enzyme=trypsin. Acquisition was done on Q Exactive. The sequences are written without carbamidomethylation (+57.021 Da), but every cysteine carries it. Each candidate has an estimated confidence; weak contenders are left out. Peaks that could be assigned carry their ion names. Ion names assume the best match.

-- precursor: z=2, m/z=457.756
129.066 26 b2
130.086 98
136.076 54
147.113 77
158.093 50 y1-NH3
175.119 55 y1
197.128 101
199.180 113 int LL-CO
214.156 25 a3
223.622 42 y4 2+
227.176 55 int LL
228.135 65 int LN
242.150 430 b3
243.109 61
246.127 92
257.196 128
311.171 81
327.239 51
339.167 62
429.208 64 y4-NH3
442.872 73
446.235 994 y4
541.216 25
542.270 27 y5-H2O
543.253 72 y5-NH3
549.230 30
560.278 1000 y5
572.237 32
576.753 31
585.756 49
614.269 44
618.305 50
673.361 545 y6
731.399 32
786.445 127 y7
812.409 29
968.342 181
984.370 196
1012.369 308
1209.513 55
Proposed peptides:
1. GALLNPSSR (0.99)
Molecular formula: C38H67N13O13; Measured neutral mass: 913.497 Da; Stretches of unproven order: G1-A2, P6-S8